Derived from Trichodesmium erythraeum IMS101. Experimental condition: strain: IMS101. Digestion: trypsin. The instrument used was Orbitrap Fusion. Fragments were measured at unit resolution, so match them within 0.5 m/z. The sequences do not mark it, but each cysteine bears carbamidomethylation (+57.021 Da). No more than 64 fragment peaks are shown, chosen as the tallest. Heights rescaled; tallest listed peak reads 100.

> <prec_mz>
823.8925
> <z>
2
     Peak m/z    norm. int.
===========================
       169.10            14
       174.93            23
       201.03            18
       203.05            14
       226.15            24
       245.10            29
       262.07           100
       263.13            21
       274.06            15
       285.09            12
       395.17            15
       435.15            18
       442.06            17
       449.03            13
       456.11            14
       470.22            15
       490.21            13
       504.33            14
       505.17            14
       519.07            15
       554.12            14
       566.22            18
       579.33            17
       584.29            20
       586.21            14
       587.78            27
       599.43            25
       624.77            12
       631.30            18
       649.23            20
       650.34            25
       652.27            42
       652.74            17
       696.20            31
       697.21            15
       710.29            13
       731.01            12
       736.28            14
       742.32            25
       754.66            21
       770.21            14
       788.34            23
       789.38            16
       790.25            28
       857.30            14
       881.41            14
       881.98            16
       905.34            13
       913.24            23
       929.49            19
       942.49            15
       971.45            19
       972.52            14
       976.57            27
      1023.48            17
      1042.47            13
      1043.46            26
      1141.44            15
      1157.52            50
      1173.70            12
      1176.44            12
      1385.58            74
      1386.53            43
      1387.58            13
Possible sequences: {"VEDELRDNWIDSR": "confident, 99%"}
PTMs: none; Chemical formula: C69H107N21O26; Precursor mass error: +0.5 ppm; Cleavages seen: 9 of 12; Source protein: Gas vesicle protein GvpN (Tery_2329, Q112M3); Stretches of unproven order: V1-D3, I10-D11
Peak identities:
mz,ion
262.07,y2
1385.58,b11
1157.52,b9
1386.53,b11 13C
652.27,y10^2
245.10,y2-NH3
790.25,y6
587.78,y9^2
1043.46,y8-H2O
742.32,b6
174.93,y1
971.45,b8
201.03,a2
586.21,b5
857.30,b7
972.52,b8 13C
490.21,y4
905.34,y7